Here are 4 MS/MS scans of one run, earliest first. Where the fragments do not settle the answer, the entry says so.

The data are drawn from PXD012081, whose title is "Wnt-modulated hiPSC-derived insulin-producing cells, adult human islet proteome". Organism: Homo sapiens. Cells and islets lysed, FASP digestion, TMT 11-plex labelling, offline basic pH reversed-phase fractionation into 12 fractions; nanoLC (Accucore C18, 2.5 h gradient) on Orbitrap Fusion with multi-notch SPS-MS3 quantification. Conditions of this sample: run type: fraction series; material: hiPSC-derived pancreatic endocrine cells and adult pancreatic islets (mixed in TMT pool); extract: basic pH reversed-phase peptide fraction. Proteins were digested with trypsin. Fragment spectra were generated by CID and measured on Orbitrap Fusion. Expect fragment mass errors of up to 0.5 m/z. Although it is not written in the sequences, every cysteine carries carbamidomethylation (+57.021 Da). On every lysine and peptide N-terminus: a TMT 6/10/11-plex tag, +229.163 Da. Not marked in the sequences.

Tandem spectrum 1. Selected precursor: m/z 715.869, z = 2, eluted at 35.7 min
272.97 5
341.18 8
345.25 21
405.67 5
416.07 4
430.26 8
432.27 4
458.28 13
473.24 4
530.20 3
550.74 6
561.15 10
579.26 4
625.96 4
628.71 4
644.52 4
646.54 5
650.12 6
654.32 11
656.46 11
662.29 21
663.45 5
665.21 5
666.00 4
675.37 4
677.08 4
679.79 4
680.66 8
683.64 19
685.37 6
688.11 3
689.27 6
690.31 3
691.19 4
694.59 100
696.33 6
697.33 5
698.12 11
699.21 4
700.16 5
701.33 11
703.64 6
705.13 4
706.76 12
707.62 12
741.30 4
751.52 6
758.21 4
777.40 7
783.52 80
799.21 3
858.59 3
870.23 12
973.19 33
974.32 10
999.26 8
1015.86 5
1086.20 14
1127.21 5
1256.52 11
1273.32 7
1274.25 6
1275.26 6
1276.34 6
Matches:
#1 DLPVSEQ[Deamidated]QER, probability 90%
#2 DLPVSEQQ[Deamidated]ER, probability 5%
The site of the modification is ambiguous.
Share of listed intensity explained: 25%; Bonds covered: 7 of 9; Protein's organism: Homo sapiens; Order taken from the database: P3-V4, Q8-E9
Peak assignments for the first candidate:
272.97 5 ?
341.18 8 ?
345.25 21 b1
405.67 5 ?
416.07 4 ?
430.26 8 a2
432.27 4 y3
458.28 13 b2
473.24 4 ?
530.20 3 ?
550.74 6 ?
561.15 10 y4
579.26 4 ?
625.96 4 ?
628.71 4 ?
644.52 4 ?
646.54 5 ?
650.12 6 ?
654.32 11 b4
656.46 11 ?
662.29 21 ?
663.45 5 ?
665.21 5 ?
666.00 4 ?
675.37 4 ?
677.08 4 ?
679.79 4 ?
680.66 8 ?
683.64 19 ?
685.37 6 ?
688.11 3 ?
689.27 6 ?
690.31 3 ?
691.19 4 ?
694.59 100 ?
696.33 6 ?
697.33 5 ?
698.12 11 ?
699.21 4 ?
700.16 5 ?
701.33 11 ?
703.64 6 ?
705.13 4 ?
706.76 12 precursor-H2O++
707.62 12 ?
741.30 4 b5
751.52 6 ?
758.21 4 ?
777.40 7 ?
783.52 80 ?
799.21 3 ?
858.59 3 ?
870.23 12 b6
973.19 33 y8
974.32 10 y8 M+1
999.26 8 ?
1015.86 5 ?
1086.20 14 y9
1127.21 5 ?
1256.52 11 b9
1273.32 7 ?
1274.25 6 ?
1275.26 6 ?
1276.34 6 ?

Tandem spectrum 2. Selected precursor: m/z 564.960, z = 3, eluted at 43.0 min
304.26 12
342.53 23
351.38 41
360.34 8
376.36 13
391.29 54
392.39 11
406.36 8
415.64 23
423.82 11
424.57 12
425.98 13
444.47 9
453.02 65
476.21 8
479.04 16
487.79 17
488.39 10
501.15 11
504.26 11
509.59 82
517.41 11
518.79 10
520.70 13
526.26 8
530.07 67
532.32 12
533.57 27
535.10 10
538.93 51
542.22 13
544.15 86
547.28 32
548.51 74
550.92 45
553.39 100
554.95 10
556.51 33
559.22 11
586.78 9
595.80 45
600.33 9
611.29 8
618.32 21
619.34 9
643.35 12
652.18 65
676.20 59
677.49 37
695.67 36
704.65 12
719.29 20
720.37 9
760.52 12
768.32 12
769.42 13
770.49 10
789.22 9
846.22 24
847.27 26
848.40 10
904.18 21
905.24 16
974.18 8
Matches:
#1 GETTTQGLDGLSER, probability 99%
Share of listed intensity explained: 35%; Bonds covered: 8 of 13; Specificity: one end was not made by the enzyme; Order taken from the database: G1-T4, D9-G10, E13-R14
Peak assignments:
304.26 12 ?
342.53 23 ?
351.38 41 ?
360.34 8 b5++
376.36 13 ?
391.29 54 y3
392.39 11 y3 M+1
406.36 8 ?
415.64 23 ?
423.82 11 y8++
424.57 12 ?
425.98 13 ?
444.47 9 ?
453.02 65 b7++
476.21 8 ?
479.04 16 ?
487.79 17 y9++
488.39 10 ?
501.15 11 ?
504.26 11 y4
509.59 82 b8++
517.41 11 ?
518.79 10 ?
520.70 13 ?
526.26 8 ?
530.07 67 ?
532.32 12 ?
533.57 27 ?
535.10 10 ?
538.93 51 ?
542.22 13 ?
544.15 86 ?
547.28 32 ?
548.51 74 ?
550.92 45 ?
553.39 100 ?
554.95 10 ?
556.51 33 ?
559.22 11 ?
586.78 9 ?
595.80 45 ?
600.33 9 ?
611.29 8 ?
618.32 21 b4
619.34 9 b4 M+1
643.35 12 ?
652.18 65 b11++
676.20 59 y6
677.49 37 ?
695.67 36 b12++
704.65 12 ?
719.29 20 b5
720.37 9 b5 M+1
760.52 12 ?
768.32 12 ?
769.42 13 ?
770.49 10 ?
789.22 9 y7
846.22 24 y8
847.27 26 b6
848.40 10 b6 M+1
904.18 21 ?
905.24 16 ?
974.18 8 y9

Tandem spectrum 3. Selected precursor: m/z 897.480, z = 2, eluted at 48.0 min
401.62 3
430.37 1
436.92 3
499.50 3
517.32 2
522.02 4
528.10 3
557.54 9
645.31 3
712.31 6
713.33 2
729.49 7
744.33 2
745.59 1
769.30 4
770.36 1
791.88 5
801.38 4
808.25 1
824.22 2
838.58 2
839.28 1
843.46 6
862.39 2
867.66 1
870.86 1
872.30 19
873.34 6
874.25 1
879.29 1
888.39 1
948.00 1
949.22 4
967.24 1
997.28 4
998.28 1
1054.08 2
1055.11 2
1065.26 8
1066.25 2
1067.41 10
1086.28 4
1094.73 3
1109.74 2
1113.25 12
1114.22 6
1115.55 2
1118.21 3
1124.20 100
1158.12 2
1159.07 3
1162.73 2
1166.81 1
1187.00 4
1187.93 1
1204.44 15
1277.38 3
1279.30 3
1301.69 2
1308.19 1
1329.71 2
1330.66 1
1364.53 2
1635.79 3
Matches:
#1 TVSPDGSLCASGGK, probability 35%
Peak assignments:
401.62 3 ?
430.37 1 ?
436.92 3 ?
499.50 3 ?
517.32 2 ?
522.02 4 ?
528.10 3 ?
557.54 9 ?
645.31 3 ?
712.31 6 b5-NH3
713.33 2 b5-NH3 M+1
729.49 7 b5
744.33 2 ?
745.59 1 ?
769.30 4 b6-NH3
770.36 1 b6-NH3 M+1
791.88 5 ?
801.38 4 ?
808.25 1 ?
824.22 2 ?
838.58 2 ?
839.28 1 ?
843.46 6 ?
862.39 2 ?
867.66 1 ?
870.86 1 ?
872.30 19 ?
873.34 6 ?
874.25 1 ?
879.29 1 ?
888.39 1 ?
948.00 1 ?
949.22 4 ?
967.24 1 ?
997.28 4 ?
998.28 1 ?
1054.08 2 ?
1055.11 2 ?
1065.26 8 y9
1066.25 2 y9 M+1
1067.41 10 ?
1086.28 4 ?
1094.73 3 ?
1109.74 2 ?
1113.25 12 ?
1114.22 6 ?
1115.55 2 ?
1118.21 3 ?
1124.20 100 ?
1158.12 2 ?
1159.07 3 ?
1162.73 2 ?
1166.81 1 ?
1187.00 4 ?
1187.93 1 ?
1204.44 15 ?
1277.38 3 y11
1279.30 3 ?
1301.69 2 ?
1308.19 1 ?
1329.71 2 ?
1330.66 1 ?
1364.53 2 ?
1635.79 3 ?

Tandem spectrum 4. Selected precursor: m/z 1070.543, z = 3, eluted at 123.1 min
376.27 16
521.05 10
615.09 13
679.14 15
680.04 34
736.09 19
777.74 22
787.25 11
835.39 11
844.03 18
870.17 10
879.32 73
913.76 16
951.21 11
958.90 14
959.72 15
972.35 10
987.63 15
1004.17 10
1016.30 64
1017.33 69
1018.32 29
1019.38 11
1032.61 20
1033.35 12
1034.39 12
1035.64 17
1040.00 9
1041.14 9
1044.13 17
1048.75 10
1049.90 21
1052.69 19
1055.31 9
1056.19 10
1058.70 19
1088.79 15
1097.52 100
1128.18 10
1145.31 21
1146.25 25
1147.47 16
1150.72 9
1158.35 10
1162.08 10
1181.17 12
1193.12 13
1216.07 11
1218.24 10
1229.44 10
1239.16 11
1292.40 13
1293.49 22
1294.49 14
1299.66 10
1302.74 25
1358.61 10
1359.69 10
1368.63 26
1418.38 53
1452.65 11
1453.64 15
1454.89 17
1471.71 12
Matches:
#1 AYHEQ[Deamidated]LSVAEITNACFEPANQMVK, probability 85%
Share of listed intensity explained: 53%; Bonds covered: 13 of 23; Order taken from the database: Y2-L6, S7-V8, T12-N13, A19-Q21, M22-K24
Peak assignments:
376.27 16 ?
521.05 10 ?
615.09 13 b9++
679.14 15 ?
680.04 34 b10++
736.09 19 b11++
777.74 22 b12-H2O++
787.25 11 ?
835.39 11 ?
844.03 18 b13++
870.17 10 y13++ or b14-H2O++
879.32 73 b14++
913.76 16 ?
951.21 11 ?
958.90 14 ?
959.72 15 b15++
972.35 10 b6
987.63 15 ?
1004.17 10 ?
1016.30 64 y7
1017.33 69 y16-H2O++
1018.32 29 ?
1019.38 11 ?
1032.61 20 ?
1033.35 12 ?
1034.39 12 ?
1035.64 17 ?
1040.00 9 ?
1041.14 9 ?
1044.13 17 ?
1048.75 10 ?
1049.90 21 ?
1052.69 19 ?
1055.31 9 ?
1056.19 10 ?
1058.70 19 ?
1088.79 15 ?
1097.52 100 b17++
1128.18 10 ?
1145.31 21 y8
1146.25 25 b18++
1147.47 16 ?
1150.72 9 ?
1158.35 10 b8
1162.08 10 ?
1181.17 12 ?
1193.12 13 ?
1216.07 11 ?
1218.24 10 ?
1229.44 10 b9
1239.16 11 ?
1292.40 13 y9
1293.49 22 b21-H2O++
1294.49 14 ?
1299.66 10 ?
1302.74 25 b21++
1358.61 10 b10
1359.69 10 b10 M+1
1368.63 26 ?
1418.38 53 ?
1452.65 11 y10
1453.64 15 b11-H2O
1454.89 17 y23++
1471.71 12 b11